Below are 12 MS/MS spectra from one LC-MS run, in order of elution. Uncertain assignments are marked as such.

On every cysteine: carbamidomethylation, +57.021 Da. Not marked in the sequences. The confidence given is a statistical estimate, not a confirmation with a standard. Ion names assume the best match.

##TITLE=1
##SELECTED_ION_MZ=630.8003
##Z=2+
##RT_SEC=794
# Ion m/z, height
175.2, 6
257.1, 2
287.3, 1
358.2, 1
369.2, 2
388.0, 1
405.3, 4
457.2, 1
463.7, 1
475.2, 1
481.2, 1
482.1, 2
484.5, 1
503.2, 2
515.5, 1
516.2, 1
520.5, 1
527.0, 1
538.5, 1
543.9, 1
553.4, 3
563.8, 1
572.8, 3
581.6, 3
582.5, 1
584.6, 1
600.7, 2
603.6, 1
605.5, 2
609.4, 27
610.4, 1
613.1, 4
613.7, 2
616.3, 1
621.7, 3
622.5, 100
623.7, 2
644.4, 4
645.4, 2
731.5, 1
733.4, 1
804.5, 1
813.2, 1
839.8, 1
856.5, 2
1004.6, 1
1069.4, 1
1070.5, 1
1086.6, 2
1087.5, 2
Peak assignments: 175.2: y(1) +R; 405.3: y(3) +TE; 1086.6: b(10); 369.2: b(3)-NH3; 1087.5: b(10) 13C
Sequences that fit:
1) [Carbamyl]-GREAAQAETER: 0.85
2) something else: 0.15
Calculated mass: 1259.5854 Da
Error: +0.5 ppm
Intensity explained: 8%
Backbone bonds with an ion: 2 of 10
Order taken from the database: G1-E8, T9-E10

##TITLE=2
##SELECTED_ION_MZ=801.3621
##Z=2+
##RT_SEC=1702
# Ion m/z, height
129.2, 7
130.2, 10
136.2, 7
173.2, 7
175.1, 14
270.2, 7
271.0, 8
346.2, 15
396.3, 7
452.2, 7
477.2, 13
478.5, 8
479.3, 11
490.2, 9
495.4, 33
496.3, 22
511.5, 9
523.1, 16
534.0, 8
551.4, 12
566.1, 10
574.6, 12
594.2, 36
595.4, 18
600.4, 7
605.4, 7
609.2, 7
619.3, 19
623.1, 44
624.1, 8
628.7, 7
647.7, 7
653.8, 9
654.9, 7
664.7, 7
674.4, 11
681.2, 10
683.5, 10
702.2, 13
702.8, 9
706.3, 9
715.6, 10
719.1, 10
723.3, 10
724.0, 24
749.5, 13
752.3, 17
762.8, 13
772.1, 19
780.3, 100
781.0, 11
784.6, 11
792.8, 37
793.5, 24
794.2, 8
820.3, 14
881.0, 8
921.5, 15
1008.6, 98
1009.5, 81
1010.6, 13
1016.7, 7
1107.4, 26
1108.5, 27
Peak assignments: 175.1: y(1) +R; 490.2: y(4) +GEE; 619.3: y(5) +E; 706.3: y(6) +S; 820.3: y(8) +GG; 921.5: y(9) +T; 1008.6: y(10) +S; 1107.4: y(11) +V; 623.1: y(12)++ +H; 723.3: y(14)++ +NS; 271.0: b(2) +[Carbamyl]-LN; 495.4: b(4) +SH; 594.2: b(5) +V; 681.2: b(6) +S; 452.2: y(9)-H2O++; 477.2: b(4)-H2O; 129.2: a(1); 792.8: precursor-H2O++
Sequences that fit:
1) [Carbamyl]-LNSHVSTGGSEGEER: 0.85
2) something else: 0.15
Calculated mass: 1600.7077 Da
Error: +1.2 ppm
Intensity explained: 38%
Backbone bonds with an ion: 11 of 14
Order taken from the database: G12-E14

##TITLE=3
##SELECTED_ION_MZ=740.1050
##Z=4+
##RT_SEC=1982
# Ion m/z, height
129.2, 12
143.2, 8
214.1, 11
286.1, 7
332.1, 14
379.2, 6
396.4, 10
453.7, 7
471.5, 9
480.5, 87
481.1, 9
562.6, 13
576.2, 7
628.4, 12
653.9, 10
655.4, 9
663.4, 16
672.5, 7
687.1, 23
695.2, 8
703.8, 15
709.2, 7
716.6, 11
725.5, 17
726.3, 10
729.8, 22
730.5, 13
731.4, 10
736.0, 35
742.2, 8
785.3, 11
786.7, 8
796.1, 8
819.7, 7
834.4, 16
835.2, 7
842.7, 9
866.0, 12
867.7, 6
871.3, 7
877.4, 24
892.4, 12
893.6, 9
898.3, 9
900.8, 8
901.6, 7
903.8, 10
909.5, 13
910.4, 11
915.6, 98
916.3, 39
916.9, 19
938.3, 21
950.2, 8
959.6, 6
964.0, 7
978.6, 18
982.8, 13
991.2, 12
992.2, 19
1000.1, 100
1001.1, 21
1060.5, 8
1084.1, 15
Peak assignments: 332.1: y(3) +GKK; 576.2: y(5) +ED; 663.4: y(6) +S; 396.4: y(7)++ +K; 959.6: y(9) +PA; 480.5: y(9)++; 562.6: y(16)+++; 900.8: y(17)++ +D; 796.1: y(22)+++; 877.4: y(24)+++ +EN; 915.6: y(25)+++ +D; 214.1: b(2) +[Carbamyl]-GI; 730.5: b(13)++; 1000.1: b(18)++; 1084.1: b(20)++ +PA; 785.3: b(7) or y(15)++; 736.0: precursor-H2O++++
Sequences that fit:
1) [Carbamyl]-GIDENGRPIYDDANRPGDPAKSEDGKK: 0.45
2) something else: 0.55

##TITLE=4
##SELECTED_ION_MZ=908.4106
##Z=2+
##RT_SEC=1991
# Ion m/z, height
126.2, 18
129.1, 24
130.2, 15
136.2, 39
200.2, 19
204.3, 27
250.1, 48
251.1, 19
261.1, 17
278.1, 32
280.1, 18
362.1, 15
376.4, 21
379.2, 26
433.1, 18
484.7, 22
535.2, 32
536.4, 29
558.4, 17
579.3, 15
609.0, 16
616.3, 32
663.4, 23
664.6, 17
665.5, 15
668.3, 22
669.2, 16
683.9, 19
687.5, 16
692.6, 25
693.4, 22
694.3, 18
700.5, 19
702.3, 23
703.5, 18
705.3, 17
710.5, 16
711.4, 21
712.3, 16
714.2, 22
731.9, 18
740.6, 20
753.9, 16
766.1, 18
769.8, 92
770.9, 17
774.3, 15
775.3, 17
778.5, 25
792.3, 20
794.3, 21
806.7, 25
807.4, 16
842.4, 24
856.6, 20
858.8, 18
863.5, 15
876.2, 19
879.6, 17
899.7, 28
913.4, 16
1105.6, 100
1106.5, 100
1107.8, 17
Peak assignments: 535.2: y(5); 663.4: y(6) +K; 778.5: y(7) +D; 1105.6: y(10) +PTE; 769.8: y(14)++; 278.1: b(2) +NY; 379.2: b(3) +T; 807.4: b(7); 129.1: y(1)-H2O; 261.1: b(2)-NH3; 362.1: b(3)-NH3; 250.1: a(2); 136.2: Y immonium
Sequences that fit:
1) NYTESDPTEDKPFGSK picked at isotope +1: 0.85
2) something else: 0.15
Calculated mass: 1813.8006 Da
Intensity explained: 31%
Backbone bonds with an ion: 7 of 15
Order taken from the database: N1-Y2, E4-D6, T8-E9, P12-K16

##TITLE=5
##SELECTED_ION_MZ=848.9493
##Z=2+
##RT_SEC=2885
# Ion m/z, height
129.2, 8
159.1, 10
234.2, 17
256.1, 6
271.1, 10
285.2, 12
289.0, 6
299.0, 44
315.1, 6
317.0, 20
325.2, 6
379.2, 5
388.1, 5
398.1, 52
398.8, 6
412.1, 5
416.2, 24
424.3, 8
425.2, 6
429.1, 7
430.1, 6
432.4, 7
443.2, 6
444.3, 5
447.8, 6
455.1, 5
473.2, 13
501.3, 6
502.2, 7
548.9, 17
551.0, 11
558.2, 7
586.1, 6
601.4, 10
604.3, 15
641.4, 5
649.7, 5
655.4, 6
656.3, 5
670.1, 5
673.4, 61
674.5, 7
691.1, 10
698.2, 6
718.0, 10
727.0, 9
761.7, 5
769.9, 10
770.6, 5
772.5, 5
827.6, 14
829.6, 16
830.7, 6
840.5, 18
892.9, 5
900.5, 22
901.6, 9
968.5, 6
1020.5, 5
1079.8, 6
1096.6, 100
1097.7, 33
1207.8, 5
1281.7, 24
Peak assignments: 234.2: y(2) +SK; 673.4: y(6); 772.5: y(7) +V; 829.6: y(8) +G; 900.5: y(9) +A; 1096.6: y(11) +PV; 548.9: y(11)++; 1281.7: y(13) +GQ; 641.4: y(13)++; 691.1: y(14)++ +V; 769.9: y(16)++ +GT; 159.1: b(1) +[Carbamyl]-D; 317.0: b(3) +GT; 416.2: b(4) +V; 473.2: b(5) +G; 601.4: b(6) +Q; 698.2: b(7) +P; 129.2: y(1)-H2O; 655.4: y(6)-H2O; 1207.8: y(12)-NH3; 299.0: b(3)-H2O; 398.1: b(4)-H2O; 455.1: b(5)-H2O; 388.1: a(4); 674.5: y(6) 13C; 830.7: y(8) 13C; 901.6: y(9) 13C; 1097.7: y(11) 13C
Sequences that fit:
1) [Carbamyl]-DGTVGQPVAGVPKVDSK: 0.90
Calculated mass: 1695.8792 Da
Error: +2.9 ppm
Intensity explained: 68%
Backbone bonds with an ion: 11 of 16
Order taken from the database: G2-T3, P12-D15, S16-K17

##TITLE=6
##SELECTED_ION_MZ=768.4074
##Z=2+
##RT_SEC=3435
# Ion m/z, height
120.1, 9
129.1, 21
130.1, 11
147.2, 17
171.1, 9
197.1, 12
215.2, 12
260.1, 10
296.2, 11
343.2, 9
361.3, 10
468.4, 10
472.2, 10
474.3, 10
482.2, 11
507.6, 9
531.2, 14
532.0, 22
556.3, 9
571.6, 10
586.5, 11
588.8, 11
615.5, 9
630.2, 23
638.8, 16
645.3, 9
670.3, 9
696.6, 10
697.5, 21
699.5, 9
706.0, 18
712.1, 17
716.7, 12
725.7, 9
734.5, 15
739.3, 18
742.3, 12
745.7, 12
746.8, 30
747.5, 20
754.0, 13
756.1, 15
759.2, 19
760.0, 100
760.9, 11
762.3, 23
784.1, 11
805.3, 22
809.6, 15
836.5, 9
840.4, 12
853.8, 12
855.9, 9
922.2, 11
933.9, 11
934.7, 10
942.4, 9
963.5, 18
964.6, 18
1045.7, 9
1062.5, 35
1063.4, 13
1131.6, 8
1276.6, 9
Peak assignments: 147.2: y(1) +K; 260.1: y(2) +L; 361.3: y(3) +T; 805.3: b(6); 963.5: b(8) +SA; 1062.5: b(9) +V; 1276.6: b(11) +IT; 129.1: y(1)-H2O; 343.2: y(3)-H2O; 556.3: y(5)-NH3; 474.3: y(4) or b(3)-H2O; 1063.4: b(9) 13C
Sequences that fit:
1) [Carbamyl]-YRETPDSAVITLK: 0.40
2) something else: 0.60

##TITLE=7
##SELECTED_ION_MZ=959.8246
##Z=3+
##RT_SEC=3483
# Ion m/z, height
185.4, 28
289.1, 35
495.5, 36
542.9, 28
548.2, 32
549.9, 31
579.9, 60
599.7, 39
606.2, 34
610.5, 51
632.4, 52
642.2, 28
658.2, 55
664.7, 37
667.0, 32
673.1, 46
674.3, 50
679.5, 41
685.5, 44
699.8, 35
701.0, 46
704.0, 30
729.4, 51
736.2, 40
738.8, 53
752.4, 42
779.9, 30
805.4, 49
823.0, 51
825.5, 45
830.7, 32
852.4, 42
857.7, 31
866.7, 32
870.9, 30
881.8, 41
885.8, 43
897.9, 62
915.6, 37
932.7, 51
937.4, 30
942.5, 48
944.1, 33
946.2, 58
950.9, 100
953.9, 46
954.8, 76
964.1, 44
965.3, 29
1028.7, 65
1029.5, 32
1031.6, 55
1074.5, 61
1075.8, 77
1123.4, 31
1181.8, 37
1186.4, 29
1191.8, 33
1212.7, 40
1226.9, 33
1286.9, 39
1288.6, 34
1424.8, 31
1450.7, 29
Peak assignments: nothing assigned
Sequences that fit: no reliable match

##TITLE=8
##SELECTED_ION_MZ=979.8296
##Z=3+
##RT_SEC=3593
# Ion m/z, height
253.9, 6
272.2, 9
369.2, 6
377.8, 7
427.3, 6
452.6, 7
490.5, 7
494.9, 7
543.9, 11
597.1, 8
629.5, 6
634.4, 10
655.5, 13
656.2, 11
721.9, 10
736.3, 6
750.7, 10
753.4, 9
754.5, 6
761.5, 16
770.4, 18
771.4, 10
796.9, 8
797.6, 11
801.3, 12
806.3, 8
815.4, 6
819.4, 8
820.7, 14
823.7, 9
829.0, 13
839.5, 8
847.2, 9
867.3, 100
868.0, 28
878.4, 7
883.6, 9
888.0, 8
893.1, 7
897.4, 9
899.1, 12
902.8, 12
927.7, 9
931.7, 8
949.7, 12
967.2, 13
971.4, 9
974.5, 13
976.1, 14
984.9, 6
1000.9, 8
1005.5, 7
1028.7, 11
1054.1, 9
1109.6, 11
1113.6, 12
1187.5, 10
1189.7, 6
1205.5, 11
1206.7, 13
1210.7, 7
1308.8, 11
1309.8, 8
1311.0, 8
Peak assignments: 770.4: y(7); 883.6: y(8) +L; 1113.6: y(10) +ET; 867.3: y(17)++; 1205.5: b(12); 753.4: y(7)-NH3; 1187.5: b(12)-H2O; 771.4: y(7) 13C
Sequences that fit:
1) SQGPN[Deamidated]HQGPVTTPPTGAPVETLPENIAAR: 0.45
2) SQ[Deamidated]GPNHQGPVTTPPTGAPVETLPENIAAR: 0.25
3) SQGPNHQ[Deamidated]GPVTTPPTGAPVETLPENIAAR: 0.15
4) something else: 0.15
Positional isomers that this scan does not fully resolve.

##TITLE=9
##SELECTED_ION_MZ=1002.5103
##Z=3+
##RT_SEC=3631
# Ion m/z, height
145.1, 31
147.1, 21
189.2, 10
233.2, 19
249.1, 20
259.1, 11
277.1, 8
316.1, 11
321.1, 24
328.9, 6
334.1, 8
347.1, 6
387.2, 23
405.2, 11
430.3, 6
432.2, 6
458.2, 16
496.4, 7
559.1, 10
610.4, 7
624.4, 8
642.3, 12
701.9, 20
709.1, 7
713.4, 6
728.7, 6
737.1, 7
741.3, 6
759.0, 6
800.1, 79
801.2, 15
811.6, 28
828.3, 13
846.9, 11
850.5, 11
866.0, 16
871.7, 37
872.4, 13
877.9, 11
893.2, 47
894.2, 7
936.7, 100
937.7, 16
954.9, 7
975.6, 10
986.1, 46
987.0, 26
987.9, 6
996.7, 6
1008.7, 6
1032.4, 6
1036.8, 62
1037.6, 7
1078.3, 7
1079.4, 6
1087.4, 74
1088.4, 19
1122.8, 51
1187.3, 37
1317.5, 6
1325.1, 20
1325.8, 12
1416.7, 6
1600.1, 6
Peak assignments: nothing assigned
Sequences that fit: no reliable match

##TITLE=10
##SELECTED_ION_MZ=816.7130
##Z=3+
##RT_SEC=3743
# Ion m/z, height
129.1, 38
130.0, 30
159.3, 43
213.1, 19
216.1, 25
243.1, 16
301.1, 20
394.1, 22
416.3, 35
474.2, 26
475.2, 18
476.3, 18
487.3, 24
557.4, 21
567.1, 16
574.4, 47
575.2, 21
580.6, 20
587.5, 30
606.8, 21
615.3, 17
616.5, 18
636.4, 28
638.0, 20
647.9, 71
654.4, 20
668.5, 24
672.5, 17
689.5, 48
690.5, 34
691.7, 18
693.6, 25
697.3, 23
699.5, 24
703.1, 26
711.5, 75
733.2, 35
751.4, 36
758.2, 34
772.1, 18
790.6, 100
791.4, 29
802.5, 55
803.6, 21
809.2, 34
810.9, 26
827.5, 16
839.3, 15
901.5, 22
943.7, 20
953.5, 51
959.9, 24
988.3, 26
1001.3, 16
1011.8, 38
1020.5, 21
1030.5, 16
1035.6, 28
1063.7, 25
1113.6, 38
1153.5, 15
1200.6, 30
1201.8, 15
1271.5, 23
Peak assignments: 416.3: y(4); 487.3: y(5) +A; 574.4: y(6) +S; 689.5: y(7) +D; 790.6: y(8) +T; 953.5: y(9) +Y; 1113.6: y(10) +C; 1200.6: y(11) +S; 1271.5: y(12) +A; 636.4: y(12)++; 216.1: b(2) +KS; 668.5: b(12)++; 557.4: y(6)-NH3 or y(10)++; 810.9: precursor-H2O+++; 159.3: W immonium; 575.2: y(6) 13C; 791.4: y(8) 13C
Sequences that fit:
1) KSFIQQN[Deamidated]GWSASCYTDSAGALR: 0.75
2) KSFIQQ[Deamidated]NGWSASCYTDSAGALR: 0.10
3) KSFIQ[Deamidated]QNGWSASCYTDSAGALR: 0.10
Positional isomers that this scan does not fully resolve.

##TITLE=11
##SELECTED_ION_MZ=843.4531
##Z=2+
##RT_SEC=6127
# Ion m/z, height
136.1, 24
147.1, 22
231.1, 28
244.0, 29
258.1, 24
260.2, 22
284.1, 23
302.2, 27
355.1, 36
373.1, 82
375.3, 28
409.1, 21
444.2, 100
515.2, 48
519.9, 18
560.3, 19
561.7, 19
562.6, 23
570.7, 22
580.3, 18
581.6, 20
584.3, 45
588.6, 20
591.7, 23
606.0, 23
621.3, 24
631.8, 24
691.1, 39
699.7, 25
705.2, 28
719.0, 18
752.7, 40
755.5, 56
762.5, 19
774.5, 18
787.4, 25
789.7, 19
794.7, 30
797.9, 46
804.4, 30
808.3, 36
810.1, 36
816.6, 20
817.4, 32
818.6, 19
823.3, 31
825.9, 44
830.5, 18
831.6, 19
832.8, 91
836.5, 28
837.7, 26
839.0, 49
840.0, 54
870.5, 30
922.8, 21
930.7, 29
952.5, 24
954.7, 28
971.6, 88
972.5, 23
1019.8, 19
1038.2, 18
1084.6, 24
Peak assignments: 147.1: y(1) +K; 260.2: y(2) +L; 375.3: y(3) +D; 755.5: y(7); 870.5: y(8) +D; 971.6: y(9) +T; 1084.6: y(10) +L; 244.0: b(2) +[Carbamyl]-VT; 373.1: b(3) +E; 444.2: b(4) +A; 515.2: b(5) +A; 355.1: b(3)-H2O; 584.3: b(6)-H2O or y(5)-NH3; 972.5: y(9) 13C
Sequences that fit:
1) [Carbamyl]-VTEAASLTDGPILDLK: 0.90
Calculated mass: 1684.8883 Da
Error: +2.0 ppm
Intensity explained: 32%
Backbone bonds with an ion: 11 of 15
Order taken from the database: V1-T2, G10-L13

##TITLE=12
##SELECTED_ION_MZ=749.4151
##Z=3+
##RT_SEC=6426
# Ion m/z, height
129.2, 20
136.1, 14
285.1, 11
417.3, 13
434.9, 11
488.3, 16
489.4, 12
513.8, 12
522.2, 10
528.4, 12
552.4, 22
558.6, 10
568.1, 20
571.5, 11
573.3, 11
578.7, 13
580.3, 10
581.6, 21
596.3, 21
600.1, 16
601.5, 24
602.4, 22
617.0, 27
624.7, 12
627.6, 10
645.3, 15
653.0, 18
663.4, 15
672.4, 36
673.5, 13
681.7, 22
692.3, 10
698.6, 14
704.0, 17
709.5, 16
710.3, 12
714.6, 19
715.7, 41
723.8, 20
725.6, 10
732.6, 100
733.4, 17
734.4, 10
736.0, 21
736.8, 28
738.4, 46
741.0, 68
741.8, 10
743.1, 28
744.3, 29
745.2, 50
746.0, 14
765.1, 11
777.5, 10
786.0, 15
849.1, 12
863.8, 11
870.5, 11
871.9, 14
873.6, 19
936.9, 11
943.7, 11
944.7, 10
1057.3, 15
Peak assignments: 417.3: y(3) +NQR; 488.3: y(4) +A; 601.5: y(5) +L; 672.4: y(6) +A; 943.7: y(9) +GTI; 870.5: b(7); 581.6: b(9)++ +YQ; 617.0: b(10)++ +A; 129.2: a(1); 136.1: Y immonium; 673.5: y(6) 13C
Sequences that fit:
1) [Carbamyl]-IIDPLKFYQAAGTIALANQR: 0.30
2) IIDPLK[Carbamyl]FYQAAGTIALANQR: 0.05
3) something else: 0.65
Positional isomers that this scan does not fully resolve.

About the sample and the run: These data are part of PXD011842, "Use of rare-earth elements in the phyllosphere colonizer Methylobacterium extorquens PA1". Organism(s): Methylorubrum extorquens PA1. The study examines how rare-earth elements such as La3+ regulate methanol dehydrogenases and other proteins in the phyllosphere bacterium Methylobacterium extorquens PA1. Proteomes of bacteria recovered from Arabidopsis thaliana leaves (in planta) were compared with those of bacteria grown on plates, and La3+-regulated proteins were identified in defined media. Sample conditions: strain: PA1; material: bacterial cells; setting: in planta (Arabidopsis thaliana phyllosphere). Enzymatic digestion was performed using trypsin. Fragmentation: HCD; instrument: Orbitrap Fusion. Fragment masses are of low resolution, good to about 0.5 m/z.